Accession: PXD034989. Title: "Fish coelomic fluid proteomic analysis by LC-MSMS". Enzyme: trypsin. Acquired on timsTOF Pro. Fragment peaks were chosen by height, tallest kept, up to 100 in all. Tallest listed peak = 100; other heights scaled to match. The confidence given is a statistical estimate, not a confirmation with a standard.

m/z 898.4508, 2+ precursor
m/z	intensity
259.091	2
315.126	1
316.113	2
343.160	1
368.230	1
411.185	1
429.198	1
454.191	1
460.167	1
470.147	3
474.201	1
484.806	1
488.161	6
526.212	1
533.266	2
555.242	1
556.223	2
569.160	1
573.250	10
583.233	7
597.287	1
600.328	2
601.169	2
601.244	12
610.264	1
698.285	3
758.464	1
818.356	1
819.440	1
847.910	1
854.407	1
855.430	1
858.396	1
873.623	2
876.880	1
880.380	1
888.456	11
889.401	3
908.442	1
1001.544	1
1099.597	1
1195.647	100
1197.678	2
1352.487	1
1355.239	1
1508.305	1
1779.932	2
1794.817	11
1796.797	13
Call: GDEEGIPPIPIDMSGIR [fairly high]
Mods: none | Formula: C77H126N20O27S | Precursor mass error: +2.7 ppm | Explained intensity: 69% | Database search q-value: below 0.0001 | Observed mass: 1794.887 Da | Order not fixed by the main ion series: G1-G5, P10-R17
Ion assignments: 1195.647 (y11); 601.244 (b6); 888.456 (y8); 573.250 (a6); 583.233 (b6-H2O); 488.161 (b5); 470.147 (b5-H2O); 316.113 (int(EEG)); 259.091 (int(EE)); 1001.544 (y9); 429.198 (int(EEGI)); 460.167 (a5); 908.442 (b9)